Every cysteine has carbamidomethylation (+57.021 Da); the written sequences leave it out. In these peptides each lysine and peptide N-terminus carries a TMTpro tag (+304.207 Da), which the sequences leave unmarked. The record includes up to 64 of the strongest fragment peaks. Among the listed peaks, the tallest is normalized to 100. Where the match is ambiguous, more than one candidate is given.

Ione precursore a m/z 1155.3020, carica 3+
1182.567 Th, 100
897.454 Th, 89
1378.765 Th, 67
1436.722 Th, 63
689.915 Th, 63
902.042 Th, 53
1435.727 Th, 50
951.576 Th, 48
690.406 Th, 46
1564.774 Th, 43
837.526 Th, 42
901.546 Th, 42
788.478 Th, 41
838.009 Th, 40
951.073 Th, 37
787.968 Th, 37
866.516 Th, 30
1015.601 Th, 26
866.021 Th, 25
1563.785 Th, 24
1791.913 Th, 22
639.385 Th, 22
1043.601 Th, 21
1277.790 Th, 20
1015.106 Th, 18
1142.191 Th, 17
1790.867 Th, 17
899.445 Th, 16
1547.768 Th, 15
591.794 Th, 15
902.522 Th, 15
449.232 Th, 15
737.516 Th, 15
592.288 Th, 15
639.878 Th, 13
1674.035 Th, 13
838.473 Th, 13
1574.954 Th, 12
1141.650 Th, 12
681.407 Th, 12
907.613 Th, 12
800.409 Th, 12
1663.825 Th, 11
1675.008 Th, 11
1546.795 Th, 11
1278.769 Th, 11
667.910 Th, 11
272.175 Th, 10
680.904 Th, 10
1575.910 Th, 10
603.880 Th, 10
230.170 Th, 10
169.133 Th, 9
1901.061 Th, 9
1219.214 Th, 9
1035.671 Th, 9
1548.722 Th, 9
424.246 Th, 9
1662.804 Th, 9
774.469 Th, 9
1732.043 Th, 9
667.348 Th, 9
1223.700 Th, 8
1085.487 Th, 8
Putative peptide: KAVQGGGATPVVGAVQGPVPGMPPMTQAPR 99%
Modifications: only the fixed ones | Molecular formula: C140[13C]14H257N39[15N]4O42S2 | Mass error: -7.1 ppm | Intensity explained: 63% | Bonds covered: 17 of 29 | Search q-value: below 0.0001 | From protein: U1 small nuclear ribonucleoprotein A (SNRPA, P09012) | Location: 123-152 | Organism: Homo sapiens | Measured neutral mass: 3462.884 Da
Ions assigned: 272.18: y2; 800.41: y7; 897.45: y8; 449.23: y8^2+; 1182.57: y11; 591.79: y11^2+; 1435.73: y14; 1563.79: y15; 737.52: b1; 907.61: b3; 1035.67: b4; 603.88: b7^2+; 1277.79: b8; 639.39: b8^2+; 689.92: b9^2+; 1574.95: b11; 787.97: b11^2+; 1674.04: b12; 837.53: b12^2+; 866.02: b13^2+; 901.55: b14^2+; 951.07: b15^2+; 1015.11: b16^2+; 1043.60: b17^2+; 680.90: b9-H2O^2+; 681.41: b9-NH3^2+; 866.52: b13^2+ isotope; 902.04: b14^2+ isotope; 951.58: b15^2+ isotope; 1015.60: b16^2+ isotope; 1436.72: y14 isotope

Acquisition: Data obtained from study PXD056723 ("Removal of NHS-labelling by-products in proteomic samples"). Organisms in this study: Homo sapiens and Bos taurus. Experimental condition: strain: Expi293; material: cell line tryptic peptides; treatment: Tris quench. Proteolytic enzyme: trypsin. Fragmentation by HCD; spectra measured on Orbitrap Ascend.